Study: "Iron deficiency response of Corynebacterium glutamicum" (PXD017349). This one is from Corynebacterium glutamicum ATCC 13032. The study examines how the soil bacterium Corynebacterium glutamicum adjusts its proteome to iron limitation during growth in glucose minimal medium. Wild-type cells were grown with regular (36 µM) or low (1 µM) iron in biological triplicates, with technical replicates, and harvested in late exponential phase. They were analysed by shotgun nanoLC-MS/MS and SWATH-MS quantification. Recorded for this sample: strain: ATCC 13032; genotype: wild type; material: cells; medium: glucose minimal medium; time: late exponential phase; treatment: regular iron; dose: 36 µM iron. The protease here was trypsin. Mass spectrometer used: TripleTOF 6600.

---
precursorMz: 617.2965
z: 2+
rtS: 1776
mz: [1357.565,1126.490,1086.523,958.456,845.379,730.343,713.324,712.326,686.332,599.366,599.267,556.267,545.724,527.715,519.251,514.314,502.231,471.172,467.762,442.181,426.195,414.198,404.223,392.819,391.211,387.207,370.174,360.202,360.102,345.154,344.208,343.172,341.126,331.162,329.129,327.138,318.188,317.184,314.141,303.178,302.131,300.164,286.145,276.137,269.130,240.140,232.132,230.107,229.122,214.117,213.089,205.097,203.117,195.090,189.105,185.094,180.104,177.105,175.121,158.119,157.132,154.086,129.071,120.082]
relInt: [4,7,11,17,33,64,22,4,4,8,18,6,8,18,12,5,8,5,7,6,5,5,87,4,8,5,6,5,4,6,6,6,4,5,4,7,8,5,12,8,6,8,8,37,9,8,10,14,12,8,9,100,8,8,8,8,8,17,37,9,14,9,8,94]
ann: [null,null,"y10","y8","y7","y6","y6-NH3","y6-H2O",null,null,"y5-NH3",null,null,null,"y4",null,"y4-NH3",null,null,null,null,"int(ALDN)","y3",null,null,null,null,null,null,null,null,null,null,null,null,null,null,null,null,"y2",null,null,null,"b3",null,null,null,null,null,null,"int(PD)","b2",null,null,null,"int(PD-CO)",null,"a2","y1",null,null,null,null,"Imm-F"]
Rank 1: FGALDNPDTQR, 99%
Modified residues: none
Calculated monoisotopic mass: 1232.5786 Da
Error: -0.1 ppm
Cleavages seen: 9 of 10
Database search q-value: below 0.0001
Protein: Phosphoribosylformylglycinamidine synthase subunit PurL (purL, Q8NMI5)
Neutral mass: 1232.578 Da